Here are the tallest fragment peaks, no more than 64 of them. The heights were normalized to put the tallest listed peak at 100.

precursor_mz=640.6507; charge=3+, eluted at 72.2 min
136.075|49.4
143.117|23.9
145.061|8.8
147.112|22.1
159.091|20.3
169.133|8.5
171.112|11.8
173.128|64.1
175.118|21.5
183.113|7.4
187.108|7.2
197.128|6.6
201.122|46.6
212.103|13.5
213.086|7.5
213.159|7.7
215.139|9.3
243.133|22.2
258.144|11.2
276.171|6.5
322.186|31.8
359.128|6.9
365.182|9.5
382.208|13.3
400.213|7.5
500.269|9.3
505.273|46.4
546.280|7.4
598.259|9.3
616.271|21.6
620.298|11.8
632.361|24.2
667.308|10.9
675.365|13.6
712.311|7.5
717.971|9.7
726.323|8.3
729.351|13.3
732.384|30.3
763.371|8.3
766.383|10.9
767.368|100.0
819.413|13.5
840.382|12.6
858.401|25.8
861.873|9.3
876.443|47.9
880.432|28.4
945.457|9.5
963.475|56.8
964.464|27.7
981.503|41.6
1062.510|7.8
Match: WGDGTVLEVSGSGSAQELK
Est. probability: 99%
Next best: n/a
Modifications: none
Elemental formula: C82H130N22O31
Calculated monoisotopic mass: 1918.9272 Da
Precursor mass error: +1.6 ppm
Matched intensity: 30%
Bonds covered: 10 of 18
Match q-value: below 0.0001
Measured neutral mass: 1918.930 Da
Peak identities:
m/z 147.11: y1
m/z 159.09: immonium W
m/z 258.14: internal-GTV
m/z 359.13: b3
m/z 500.27: y4-NH3
m/z 598.26: b6-H2O
m/z 616.27: b6
m/z 675.37: y6
m/z 729.35: b7
m/z 732.38: y7
m/z 819.41: y8
m/z 840.38: b8-H2O
m/z 858.40: b8
m/z 876.44: y9
m/z 945.46: y10-H2O
m/z 963.48: y10
Looks chimeric with: GLQTIFDSSVGR [z=2] - b2 171.11, y1 175.12, y5 505.27, y6 620.30, y7 767.37, y9 981.50

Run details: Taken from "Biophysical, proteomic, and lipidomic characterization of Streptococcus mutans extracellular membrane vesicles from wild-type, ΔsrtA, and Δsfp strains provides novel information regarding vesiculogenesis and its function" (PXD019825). Material from Streptococcus mutans serotype C was analysed. Experimental condition: material: cytoplasmic membrane; medium: Terleckyj defined medium; genotype: srtA deletion. Proteins were proteolysed with trypsin. Spectrometer: Q Exactive HF.